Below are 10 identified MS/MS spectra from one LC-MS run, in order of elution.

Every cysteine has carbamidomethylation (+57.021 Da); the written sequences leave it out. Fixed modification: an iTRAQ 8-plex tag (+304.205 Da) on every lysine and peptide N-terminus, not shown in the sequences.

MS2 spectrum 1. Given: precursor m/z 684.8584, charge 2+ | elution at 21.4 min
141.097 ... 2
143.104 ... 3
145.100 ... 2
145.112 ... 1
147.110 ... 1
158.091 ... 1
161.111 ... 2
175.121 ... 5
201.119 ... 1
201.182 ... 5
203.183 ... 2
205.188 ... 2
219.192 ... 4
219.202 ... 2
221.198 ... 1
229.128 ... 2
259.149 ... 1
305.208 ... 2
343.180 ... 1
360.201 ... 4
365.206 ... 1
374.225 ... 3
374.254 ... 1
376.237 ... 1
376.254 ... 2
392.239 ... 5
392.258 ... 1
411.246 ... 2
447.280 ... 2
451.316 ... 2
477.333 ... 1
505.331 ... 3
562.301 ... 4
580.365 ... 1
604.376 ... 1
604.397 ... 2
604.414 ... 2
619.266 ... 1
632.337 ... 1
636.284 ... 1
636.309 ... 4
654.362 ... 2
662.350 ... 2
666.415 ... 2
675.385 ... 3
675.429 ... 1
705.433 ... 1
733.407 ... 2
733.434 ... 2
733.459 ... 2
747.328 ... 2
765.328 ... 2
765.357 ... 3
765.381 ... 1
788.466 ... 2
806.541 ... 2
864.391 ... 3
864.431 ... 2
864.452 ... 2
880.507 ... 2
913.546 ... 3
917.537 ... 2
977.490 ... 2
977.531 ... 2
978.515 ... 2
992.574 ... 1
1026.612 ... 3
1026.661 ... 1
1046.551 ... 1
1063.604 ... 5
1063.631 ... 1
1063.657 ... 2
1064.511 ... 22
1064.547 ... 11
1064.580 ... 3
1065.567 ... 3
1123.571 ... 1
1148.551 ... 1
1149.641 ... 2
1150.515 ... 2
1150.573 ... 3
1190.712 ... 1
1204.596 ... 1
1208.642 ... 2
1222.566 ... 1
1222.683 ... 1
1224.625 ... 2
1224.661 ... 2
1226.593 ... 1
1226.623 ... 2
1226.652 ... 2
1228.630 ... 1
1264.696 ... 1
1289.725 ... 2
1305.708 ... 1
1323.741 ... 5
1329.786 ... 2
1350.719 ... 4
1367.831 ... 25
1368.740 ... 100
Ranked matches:
1. SIVEFENAR [90%]
Modifications: only the fixed ones
Assigned peaks: 158.091 is y1-NH3 | 175.121 is y1 | 229.128 is y2-NH3 | 360.201 is y3 | 392.239 is b1 | 477.333 is a2 | 505.331 is b2 | 604.397 is b3 | 636.309 is y5 | 733.434 is b4 | 747.328 is y6-H2O | 765.357 is y6 | 864.431 is y7 | 880.507 is b5 | 977.490 is y8 | 1368.740 is p

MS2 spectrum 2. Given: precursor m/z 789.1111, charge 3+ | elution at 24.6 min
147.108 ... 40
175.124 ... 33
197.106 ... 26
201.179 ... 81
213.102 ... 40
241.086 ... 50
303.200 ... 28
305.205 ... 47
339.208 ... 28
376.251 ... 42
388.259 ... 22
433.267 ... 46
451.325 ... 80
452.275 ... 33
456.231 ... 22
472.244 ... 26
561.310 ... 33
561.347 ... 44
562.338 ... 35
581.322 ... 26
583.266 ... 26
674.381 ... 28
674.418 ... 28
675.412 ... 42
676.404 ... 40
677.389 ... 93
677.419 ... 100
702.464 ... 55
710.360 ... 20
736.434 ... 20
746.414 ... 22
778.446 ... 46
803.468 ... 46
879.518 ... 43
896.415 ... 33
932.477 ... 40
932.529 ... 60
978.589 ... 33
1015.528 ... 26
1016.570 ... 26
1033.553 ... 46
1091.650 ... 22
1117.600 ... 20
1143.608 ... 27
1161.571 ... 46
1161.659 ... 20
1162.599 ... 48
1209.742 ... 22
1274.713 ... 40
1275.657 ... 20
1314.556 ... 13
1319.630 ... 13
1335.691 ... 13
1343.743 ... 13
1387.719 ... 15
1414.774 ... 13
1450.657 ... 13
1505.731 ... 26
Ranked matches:
1. QQIEETQIIVTTPEK [99%]
Modifications: only the fixed ones
Assigned peaks: 339.208 is y3++ | 433.267 is b1 | 451.325 is y1 | 472.244 is internal ETQI | 674.418 is b3 | 677.419 is y3 | 778.446 is y4 | 803.468 is b4 | 879.518 is y5 | 978.589 is y6 | 1015.528 is b6-H2O | 1033.553 is b6 | 1091.650 is y7 | 1143.608 is b7-H2O | 1274.713 is b8

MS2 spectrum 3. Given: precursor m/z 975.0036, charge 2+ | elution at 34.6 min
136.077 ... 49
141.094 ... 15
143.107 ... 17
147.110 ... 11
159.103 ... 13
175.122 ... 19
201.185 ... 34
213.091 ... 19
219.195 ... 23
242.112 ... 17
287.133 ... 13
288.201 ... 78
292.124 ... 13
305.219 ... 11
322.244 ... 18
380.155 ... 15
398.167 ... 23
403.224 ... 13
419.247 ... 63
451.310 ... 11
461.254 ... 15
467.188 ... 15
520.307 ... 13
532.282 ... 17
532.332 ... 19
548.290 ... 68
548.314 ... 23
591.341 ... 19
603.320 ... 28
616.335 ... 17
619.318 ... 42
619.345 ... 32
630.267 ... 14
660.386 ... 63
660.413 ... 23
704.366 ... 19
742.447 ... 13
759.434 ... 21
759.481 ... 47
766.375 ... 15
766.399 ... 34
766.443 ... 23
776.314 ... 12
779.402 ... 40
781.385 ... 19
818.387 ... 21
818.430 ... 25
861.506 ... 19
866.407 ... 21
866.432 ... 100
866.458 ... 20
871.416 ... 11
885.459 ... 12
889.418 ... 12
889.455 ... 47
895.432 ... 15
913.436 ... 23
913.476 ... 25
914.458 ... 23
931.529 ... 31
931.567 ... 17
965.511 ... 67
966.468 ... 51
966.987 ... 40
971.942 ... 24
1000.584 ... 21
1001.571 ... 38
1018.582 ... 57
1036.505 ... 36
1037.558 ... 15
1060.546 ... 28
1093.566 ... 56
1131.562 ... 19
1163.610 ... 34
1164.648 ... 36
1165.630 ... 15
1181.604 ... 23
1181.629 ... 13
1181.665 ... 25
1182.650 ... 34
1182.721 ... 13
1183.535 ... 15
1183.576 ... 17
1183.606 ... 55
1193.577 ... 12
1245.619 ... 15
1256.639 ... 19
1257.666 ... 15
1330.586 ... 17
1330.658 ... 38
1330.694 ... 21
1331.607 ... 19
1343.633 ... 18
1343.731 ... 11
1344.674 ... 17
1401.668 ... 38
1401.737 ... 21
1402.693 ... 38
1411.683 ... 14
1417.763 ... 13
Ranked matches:
1. NEAFFFANTAAQASR [99%]
Modifications: only the fixed ones; Protein match: 5-methyltetrahydropteroyltriglutamate--homocysteine S-methyltransferase (Ahy_B06g084100, A0A444YR86); Taxon: Arachis hypogaea
Assigned peaks: 175.122 is y1 | 287.133 is internal ANT | 461.254 is y4 | 520.307 is a2 | 532.282 is y5 | 548.290 is b2 | 591.341 is a3 | 603.320 is y6 | 619.345 is b3 | 704.366 is y7 | 766.399 is b4 | 889.455 is y9 | 913.476 is b5 | 966.468 is p-NH3++ | 1036.505 is y10 | 1060.546 is b6 | 1131.562 is b7 | 1183.576 is y11 | 1245.619 is b8 | 1330.658 is y12 | 1401.668 is y13
Likely also present: NLQVTASYPDGQSYQVSYNVDLR [z=3] - 288.201 is y2 | 779.402 is y6 | 866.432 is y7 | 1018.582 is b7 | 1093.566 is y9

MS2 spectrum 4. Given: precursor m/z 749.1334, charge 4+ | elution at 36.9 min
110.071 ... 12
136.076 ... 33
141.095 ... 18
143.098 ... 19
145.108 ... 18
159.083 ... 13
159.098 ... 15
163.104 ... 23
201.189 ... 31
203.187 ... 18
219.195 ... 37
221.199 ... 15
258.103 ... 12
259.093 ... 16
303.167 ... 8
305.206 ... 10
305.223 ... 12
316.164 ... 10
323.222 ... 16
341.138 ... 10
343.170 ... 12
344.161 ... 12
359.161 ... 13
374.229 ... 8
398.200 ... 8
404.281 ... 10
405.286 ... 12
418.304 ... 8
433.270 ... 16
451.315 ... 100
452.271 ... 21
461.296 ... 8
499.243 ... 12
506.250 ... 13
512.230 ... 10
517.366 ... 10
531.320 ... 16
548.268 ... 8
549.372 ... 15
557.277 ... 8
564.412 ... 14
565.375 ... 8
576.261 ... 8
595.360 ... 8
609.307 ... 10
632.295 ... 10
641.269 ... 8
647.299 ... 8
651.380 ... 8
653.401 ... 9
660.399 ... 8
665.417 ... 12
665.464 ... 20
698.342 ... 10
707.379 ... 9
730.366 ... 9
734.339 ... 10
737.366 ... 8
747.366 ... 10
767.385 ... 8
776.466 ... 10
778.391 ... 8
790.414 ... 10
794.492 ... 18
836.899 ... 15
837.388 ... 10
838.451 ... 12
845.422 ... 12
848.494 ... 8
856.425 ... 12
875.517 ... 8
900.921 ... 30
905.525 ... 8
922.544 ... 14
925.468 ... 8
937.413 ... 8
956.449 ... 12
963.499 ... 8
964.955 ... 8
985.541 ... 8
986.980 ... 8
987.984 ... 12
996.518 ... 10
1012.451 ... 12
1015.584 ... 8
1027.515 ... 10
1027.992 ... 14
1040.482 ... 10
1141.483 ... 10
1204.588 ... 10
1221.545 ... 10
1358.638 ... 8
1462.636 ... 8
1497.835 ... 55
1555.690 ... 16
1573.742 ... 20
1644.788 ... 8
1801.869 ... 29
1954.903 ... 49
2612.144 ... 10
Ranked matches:
1. FMDSATTYHSQVQATVQETLK [99%]
Modifications: only the fixed ones
Assigned peaks: 110.071 is H immonium | 136.076 is Y immonium | 451.315 is y1 | 564.412 is y2 | 698.342 is b3 | 767.385 is b4-H2O | 794.492 is y4 | 836.899 is b12++ | 856.425 is b5 | 900.921 is b13++ | 905.525 is y5-NH3 | 922.544 is y5 | 986.980 is b15++ | 1027.515 is b16-H2O++ | 1027.992 is b16-NH3++ | 1040.482 is b7-H2O | 1358.638 is b9 | 1555.690 is b11-H2O | 1573.742 is b11 | 1954.903 is b15-H2O

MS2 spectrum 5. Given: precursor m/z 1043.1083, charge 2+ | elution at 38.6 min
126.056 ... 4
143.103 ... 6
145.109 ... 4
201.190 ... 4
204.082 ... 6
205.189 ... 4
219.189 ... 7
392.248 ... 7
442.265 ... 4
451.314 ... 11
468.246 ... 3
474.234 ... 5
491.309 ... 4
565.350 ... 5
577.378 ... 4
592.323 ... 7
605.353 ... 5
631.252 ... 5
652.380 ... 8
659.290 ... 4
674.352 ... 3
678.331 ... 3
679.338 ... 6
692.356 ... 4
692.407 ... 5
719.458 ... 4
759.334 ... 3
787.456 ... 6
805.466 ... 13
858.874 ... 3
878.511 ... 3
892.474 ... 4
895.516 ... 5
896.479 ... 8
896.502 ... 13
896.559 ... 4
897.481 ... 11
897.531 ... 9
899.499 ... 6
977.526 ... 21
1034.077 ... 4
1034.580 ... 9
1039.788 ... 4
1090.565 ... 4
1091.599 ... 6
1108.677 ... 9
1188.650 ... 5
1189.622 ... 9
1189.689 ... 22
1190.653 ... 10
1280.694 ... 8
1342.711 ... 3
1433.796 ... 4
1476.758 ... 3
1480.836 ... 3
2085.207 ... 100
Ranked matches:
1. SVNSLGDLVPFSNK [99%]
Modifications: only the fixed ones; Protein match: allene-oxide cyclase (Ahy_B10g105960, A0A444X9B6); Taxon: Arachis hypogaea
Assigned peaks: 392.248 is b1 | 451.314 is y1 | 491.309 is b2 | 565.350 is y2 | 605.353 is b3 | 652.380 is y3 | 787.456 is b5-H2O | 805.466 is b5 | 878.511 is y5-H2O | 896.502 is y5 | 977.526 is b7 | 1034.077 is p-H2O++ | 1034.580 is p-NH3++ | 1108.677 is y7 | 1189.689 is b9 | 1280.694 is y9 | 1433.796 is b11 | 1480.836 is y11

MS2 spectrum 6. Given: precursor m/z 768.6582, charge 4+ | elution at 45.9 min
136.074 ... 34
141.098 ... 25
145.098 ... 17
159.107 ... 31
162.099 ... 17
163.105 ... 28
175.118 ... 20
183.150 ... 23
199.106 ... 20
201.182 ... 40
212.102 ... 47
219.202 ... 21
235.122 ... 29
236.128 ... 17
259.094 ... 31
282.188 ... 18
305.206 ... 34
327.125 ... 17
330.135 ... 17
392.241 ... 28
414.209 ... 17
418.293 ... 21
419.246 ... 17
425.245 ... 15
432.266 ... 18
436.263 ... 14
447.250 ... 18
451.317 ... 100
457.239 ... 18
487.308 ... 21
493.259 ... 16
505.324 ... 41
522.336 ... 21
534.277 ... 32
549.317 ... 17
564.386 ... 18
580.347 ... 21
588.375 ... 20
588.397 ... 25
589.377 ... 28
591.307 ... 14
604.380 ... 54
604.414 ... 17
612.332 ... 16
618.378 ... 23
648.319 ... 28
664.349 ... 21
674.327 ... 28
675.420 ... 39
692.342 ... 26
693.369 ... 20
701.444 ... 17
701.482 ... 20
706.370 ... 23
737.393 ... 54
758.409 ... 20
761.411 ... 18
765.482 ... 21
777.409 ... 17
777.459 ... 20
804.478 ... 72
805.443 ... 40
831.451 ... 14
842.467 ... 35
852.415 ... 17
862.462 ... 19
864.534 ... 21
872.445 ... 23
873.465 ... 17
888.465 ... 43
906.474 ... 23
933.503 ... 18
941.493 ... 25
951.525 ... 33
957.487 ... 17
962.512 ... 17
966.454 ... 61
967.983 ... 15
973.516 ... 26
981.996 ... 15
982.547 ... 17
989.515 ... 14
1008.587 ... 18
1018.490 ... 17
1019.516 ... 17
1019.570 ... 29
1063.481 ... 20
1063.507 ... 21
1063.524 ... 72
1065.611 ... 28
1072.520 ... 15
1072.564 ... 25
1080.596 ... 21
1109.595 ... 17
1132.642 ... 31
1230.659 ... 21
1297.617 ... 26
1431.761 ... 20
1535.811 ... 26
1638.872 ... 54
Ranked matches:
1. SIVAEFGTPNISTEQLSEYIHK [90%]
Modifications: only the fixed ones
Assigned peaks: 136.074 is Y immonium | 392.241 is b1 | 451.317 is y1 | 505.324 is b2 | 588.375 is y2 | 804.478 is b5 | 864.534 is y4 | 933.503 is y13++ | 973.516 is y14-NH3++ | 1080.596 is y6 | 1109.595 is b8 | 1638.872 is y11

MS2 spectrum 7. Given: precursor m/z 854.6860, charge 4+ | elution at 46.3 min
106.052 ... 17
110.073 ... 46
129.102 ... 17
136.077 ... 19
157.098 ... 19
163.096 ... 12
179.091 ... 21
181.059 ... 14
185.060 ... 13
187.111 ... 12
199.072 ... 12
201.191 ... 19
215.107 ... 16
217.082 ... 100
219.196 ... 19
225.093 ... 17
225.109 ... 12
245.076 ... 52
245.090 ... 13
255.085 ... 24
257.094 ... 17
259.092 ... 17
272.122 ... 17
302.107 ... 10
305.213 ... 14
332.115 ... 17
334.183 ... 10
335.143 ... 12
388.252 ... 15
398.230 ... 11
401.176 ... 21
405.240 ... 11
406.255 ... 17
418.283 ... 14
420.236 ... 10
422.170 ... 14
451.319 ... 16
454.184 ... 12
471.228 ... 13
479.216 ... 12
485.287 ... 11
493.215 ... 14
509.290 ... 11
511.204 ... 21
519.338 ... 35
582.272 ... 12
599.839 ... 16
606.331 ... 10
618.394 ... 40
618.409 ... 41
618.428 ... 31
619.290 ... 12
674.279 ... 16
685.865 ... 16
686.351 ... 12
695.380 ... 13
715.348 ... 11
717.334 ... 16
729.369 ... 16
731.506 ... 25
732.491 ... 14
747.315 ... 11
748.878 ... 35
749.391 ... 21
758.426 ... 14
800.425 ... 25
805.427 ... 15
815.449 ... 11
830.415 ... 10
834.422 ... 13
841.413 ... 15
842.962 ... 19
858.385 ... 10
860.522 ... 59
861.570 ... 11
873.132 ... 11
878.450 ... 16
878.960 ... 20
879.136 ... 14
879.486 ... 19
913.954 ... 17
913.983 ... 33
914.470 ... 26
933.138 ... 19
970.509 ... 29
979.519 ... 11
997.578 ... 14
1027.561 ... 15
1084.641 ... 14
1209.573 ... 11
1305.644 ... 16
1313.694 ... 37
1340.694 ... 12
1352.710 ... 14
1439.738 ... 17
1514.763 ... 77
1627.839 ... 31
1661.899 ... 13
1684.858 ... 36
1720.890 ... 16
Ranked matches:
1. TIVIEHSNDGSGIGAALLAASHSQYLGVDES [99%]
Modifications: only the fixed ones; Protein match: Phosphotransferase (Ahy_B03g066102, A0A445A368); Taxon: Arachis hypogaea
Assigned peaks: 106.052 is y1 | 110.073 is H immonium | 129.102 is internal GV-CO | 136.077 is Y immonium | 157.098 is internal GV | 217.082 is y2-H2O | 245.076 is internal DE | 272.122 is internal GVD | 305.213 is tag ion | 332.115 is y3-H2O | 406.255 is b1 | 519.338 is b2 | 599.839 is b8++ | 618.409 is b3 | 619.290 is y6 | 685.865 is b10++ | 729.369 is b11++ | 731.506 is b4 | 748.878 is b12-H2O++ | 749.391 is b12-NH3++ | 805.427 is b13-H2O++ | 834.422 is b14-NH3++ | 860.522 is b5 | 878.450 is b15++ | 913.983 is b16++ | 933.138 is b25+++ | 970.509 is b17++ | 997.578 is b6 | 1084.641 is b7 | 1313.694 is b9 | 1352.710 is b10-H2O | 1439.738 is b11-H2O | 1514.763 is b12 | 1627.839 is b13 | 1684.858 is b14

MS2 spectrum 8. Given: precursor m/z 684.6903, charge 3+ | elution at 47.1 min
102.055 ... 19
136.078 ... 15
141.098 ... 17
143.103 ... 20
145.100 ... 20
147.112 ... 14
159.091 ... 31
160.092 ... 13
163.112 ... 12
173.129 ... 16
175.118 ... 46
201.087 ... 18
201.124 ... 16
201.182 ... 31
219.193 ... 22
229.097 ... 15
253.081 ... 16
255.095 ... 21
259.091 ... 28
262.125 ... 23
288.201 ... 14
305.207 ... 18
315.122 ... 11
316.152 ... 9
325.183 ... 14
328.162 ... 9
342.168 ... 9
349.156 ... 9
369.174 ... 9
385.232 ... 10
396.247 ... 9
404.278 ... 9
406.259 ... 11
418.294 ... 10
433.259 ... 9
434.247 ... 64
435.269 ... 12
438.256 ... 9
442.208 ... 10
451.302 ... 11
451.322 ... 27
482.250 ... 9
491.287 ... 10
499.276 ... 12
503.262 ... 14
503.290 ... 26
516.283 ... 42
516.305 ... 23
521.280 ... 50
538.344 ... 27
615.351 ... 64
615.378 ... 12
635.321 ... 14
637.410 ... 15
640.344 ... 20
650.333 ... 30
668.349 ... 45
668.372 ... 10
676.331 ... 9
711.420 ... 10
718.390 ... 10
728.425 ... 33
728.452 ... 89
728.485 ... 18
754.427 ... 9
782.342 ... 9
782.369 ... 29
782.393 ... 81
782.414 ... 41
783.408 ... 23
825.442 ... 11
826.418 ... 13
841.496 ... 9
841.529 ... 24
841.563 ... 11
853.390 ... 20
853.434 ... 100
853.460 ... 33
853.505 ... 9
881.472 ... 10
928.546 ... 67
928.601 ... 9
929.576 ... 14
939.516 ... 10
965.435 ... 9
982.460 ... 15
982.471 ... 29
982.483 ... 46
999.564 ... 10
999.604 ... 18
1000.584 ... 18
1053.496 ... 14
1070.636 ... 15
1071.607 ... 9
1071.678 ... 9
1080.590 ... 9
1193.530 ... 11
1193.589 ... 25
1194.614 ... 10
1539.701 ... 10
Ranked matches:
1. ESFNAEAASLLVNNLR [99%]
Modifications: only the fixed ones
Assigned peaks: 102.055 is E immonium | 173.129 is internal SL-CO | 175.118 is y1 | 201.087 is internal AE | 201.124 is internal SL | 288.201 is y2 | 406.259 is a1 | 434.247 is b1 | 491.287 is y9-H2O++ | 516.283 is y4 | 521.280 is b2 | 615.351 is y5 | 640.344 is a3 | 650.333 is b3-H2O | 668.349 is b3 | 711.420 is y6-NH3 | 728.452 is y6 | 782.393 is b4 | 841.529 is y7 | 853.434 is b5 | 928.546 is y8 | 965.435 is b6-NH3 | 982.483 is b6 | 999.604 is y9 | 1053.496 is b7 | 1070.636 is y10 | 1193.589 is b9-H2O

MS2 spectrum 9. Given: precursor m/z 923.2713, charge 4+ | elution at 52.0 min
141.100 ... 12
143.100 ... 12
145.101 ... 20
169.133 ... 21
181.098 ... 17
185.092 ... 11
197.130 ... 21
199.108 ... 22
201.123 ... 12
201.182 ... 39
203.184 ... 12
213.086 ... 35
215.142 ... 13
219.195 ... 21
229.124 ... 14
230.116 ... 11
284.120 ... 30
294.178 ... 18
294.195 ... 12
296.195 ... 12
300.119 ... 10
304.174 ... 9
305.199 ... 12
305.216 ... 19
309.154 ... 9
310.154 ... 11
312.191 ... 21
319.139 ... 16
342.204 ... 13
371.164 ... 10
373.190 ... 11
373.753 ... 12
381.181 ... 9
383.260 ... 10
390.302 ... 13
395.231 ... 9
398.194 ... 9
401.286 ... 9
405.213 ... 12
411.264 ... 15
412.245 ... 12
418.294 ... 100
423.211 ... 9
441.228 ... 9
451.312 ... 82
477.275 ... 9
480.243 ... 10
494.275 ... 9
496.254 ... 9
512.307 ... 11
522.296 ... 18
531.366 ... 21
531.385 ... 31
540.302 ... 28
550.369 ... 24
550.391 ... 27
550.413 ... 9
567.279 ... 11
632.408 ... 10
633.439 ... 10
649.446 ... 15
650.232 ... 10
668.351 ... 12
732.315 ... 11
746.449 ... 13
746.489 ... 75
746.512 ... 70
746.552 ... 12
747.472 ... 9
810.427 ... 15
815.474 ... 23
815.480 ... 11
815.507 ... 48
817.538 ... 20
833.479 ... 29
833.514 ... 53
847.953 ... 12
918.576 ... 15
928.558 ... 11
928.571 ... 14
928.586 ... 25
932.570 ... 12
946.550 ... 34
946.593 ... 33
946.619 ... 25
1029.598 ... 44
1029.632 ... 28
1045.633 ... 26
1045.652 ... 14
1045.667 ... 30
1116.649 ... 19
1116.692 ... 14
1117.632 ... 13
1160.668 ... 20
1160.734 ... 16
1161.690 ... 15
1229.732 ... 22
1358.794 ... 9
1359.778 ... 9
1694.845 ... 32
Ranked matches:
1. ILTGGSIVDSEGNFVQPTIVEISPDAPVVK [99%]
Modifications: only the fixed ones
Assigned peaks: 294.178 is internal PTI-H2O | 296.195 is internal PVV | 300.119 is internal SPD | 312.191 is internal PTI | 319.139 is internal GNF | 342.204 is internal IVE | 373.753 is y4++ | 390.302 is a1 | 418.294 is b1 | 451.312 is y1 | 480.243 is internal PDAPV | 531.385 is b2 | 540.302 is internal PTIVE | 550.391 is y2 | 649.446 is y3 | 746.512 is y4 | 815.480 is b6-H2O | 817.538 is y5 | 833.514 is b6 | 928.571 is b7-H2O | 932.570 is y6 | 946.593 is b7 | 1029.632 is y7 | 1045.652 is b8 | 1116.649 is y8 | 1160.668 is b9 | 1229.732 is y9 | 1358.794 is y10

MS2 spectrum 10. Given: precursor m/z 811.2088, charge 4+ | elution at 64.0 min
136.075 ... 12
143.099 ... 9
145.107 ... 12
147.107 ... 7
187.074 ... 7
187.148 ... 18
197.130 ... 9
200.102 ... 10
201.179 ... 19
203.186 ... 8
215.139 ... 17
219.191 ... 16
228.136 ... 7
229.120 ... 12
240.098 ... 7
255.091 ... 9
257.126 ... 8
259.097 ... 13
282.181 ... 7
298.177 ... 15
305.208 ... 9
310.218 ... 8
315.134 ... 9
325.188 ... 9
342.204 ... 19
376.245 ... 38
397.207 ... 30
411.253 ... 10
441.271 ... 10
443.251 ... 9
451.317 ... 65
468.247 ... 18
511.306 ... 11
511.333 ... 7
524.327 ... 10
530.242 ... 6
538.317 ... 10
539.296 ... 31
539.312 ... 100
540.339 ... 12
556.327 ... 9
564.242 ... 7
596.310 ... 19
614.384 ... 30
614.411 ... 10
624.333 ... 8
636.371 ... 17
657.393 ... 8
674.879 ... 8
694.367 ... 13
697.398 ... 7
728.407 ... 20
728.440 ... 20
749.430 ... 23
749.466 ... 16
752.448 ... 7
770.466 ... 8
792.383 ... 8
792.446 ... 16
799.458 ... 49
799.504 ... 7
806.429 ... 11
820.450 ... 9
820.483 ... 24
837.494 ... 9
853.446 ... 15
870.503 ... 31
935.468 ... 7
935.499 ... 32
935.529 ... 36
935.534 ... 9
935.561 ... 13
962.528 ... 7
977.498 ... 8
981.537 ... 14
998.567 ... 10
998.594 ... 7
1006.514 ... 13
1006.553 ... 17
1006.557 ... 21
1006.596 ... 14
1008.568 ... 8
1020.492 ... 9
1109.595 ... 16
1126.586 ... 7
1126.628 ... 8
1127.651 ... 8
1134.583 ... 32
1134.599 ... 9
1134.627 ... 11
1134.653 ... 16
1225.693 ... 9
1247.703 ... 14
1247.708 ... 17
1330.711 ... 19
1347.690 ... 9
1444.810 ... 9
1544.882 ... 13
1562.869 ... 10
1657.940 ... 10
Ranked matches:
1. AYPLADAQLTITILDLVQQAANYK [99%]
Modifications: only the fixed ones; Protein match: Ribosomal protein eL8/eL30/eS12/Gadd45 domain-containing protein (Ahy_A01g000462, A0A444WXD4); Taxon: Arachis hypogaea
Assigned peaks: 136.075 is Y immonium | 257.126 is internal AAN | 282.181 is internal PLA | 342.204 is internal ILD | 376.245 is b1 | 397.207 is internal PLAD | 441.271 is internal LDLV | 443.251 is internal TILD | 451.317 is y1 | 468.247 is internal PLADA | 539.312 is b2 | 596.310 is internal PLADAQ | 614.384 is y2 | 636.371 is b3 | 799.458 is y4 | 820.483 is b5 | 870.503 is y5 | 935.529 is b6 | 981.537 is y6-NH3 | 998.567 is y6 | 1006.553 is b7 | 1109.595 is y7-NH3 | 1126.628 is y7 | 1134.599 is b8 | 1225.693 is y8 | 1247.703 is b9 | 1330.711 is b10-H2O | 1444.810 is b11-NH3 | 1544.882 is b12-H2O | 1562.869 is b12 | 1657.940 is b13-H2O

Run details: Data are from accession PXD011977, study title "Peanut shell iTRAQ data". Derived from Arachis hypogaea. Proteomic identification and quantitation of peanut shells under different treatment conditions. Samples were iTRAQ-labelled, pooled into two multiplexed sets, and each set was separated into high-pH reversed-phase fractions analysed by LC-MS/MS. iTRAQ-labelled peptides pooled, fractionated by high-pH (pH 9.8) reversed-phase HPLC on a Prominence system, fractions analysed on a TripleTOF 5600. The sample was digested using trypsin. Recorded on TripleTOF 5600.